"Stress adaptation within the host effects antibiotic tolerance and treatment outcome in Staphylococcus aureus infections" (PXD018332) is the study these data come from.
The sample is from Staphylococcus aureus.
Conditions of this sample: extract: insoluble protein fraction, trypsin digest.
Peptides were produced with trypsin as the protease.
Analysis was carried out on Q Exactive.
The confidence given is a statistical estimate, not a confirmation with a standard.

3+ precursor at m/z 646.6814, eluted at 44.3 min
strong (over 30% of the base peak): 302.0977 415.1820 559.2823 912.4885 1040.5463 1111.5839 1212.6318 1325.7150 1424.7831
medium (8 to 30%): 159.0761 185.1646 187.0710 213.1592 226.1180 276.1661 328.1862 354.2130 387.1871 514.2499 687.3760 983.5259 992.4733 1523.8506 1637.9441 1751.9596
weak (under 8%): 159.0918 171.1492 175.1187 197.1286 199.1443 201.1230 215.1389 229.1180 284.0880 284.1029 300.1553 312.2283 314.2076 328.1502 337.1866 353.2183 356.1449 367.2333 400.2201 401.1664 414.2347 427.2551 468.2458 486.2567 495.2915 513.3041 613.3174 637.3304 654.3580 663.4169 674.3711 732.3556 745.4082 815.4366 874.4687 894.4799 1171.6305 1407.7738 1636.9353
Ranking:
1) DADLVVITAGAPQKPGETR, 0.99
Modified residues: none
Formula: C83H140N24O29
Monoisotopic mass: 1937.0218 Da
Bonds covered: 15 of 18
Taxon: Staphylococcus aureus
Observed mass: 1937.022 Da
Stretches of unproven order: D1-A2, P15-E17
Marked peaks: y1 = 175.1187, y2 = 276.1661, y5 = 559.2823, y6 = 687.3760, y7 = 815.4366, y8 = 912.4885, y9 = 983.5259, y10 = 1040.5463, y11 = 1111.5839, y12 = 1212.6318, y13 = 1325.7150, y14 = 1424.7831, y15 = 1523.8506, y16 = 1636.9353, y17 = 1751.9596, b2 = 187.0710, b3 = 302.0977, b4 = 415.1820, b5 = 514.2499, b6 = 613.3174, y8-H2O = 894.4799, y13-H2O++ = 654.3580, b3-H2O = 284.0880, a2 = 159.0761, a4 = 387.1871, a5 = 486.2567, VV-CO internal = 171.1492, LV-CO internal = 185.1646, IT-H2O internal = 197.1286, VV internal = 199.1443, DL-CO internal = 201.1230, LV internal = 213.1592, IT internal = 215.1389, PQ internal = 226.1180, DL internal = 229.1180, ADL internal = 300.1553, LVV internal = 312.2283, VIT internal = 314.2076, DLV internal = 328.1862, PQK internal = 354.2130, DLVV internal = 427.2551, PQKPGE internal = 637.3304